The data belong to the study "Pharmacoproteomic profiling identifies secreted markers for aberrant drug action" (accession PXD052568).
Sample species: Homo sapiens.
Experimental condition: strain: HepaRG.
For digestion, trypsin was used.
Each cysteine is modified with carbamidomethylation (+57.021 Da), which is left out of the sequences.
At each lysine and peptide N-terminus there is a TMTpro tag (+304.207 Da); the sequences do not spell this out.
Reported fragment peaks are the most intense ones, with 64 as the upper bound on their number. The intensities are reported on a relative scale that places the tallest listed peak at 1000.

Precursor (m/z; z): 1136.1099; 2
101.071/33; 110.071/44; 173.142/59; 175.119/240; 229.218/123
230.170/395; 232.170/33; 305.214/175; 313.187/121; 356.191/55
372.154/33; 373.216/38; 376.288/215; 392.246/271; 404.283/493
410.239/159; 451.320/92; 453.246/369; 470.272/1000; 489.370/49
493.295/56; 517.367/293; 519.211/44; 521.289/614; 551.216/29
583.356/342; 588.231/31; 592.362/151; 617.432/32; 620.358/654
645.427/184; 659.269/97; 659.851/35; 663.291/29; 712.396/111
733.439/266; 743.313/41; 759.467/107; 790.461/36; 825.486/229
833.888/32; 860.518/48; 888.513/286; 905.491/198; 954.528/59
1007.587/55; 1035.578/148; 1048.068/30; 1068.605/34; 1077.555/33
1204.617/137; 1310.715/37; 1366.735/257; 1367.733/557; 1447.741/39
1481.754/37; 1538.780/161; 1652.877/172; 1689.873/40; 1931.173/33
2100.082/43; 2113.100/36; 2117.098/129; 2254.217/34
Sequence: SEVIGDGNQIEIEIPPTR, probability 99%
Molecular formula: C92[13C]7H164N24[15N]2O34; Precursor error: -1.2 ppm; Explained intensity: 55%; From protein: Phenylalanine--tRNA ligase beta subunit (FARSB, Q9NSD9); Location: 338-355; Species: Homo sapiens; Order not fixed by the main ion series: G7-Q9, P16-T17
What each peak is:
- y1, 175.119
- y3, 373.216
- y4, 470.272
- y5, 583.356
- y6, 712.396
- y7, 825.486
- y8, 954.528
- y12, 1366.735
- y13, 1481.754
- y14, 1538.780
- b1, 392.246
- b2, 521.289
- b3, 620.358
- b4, 733.439
- b5, 790.461
- b6, 905.491
- b9, 1204.617
- y3-NH3, 356.191
- y4-NH3, 453.246
- a2, 493.295
- a3, 592.362
- imm(Q), 101.071
- cleaved tag, 305.214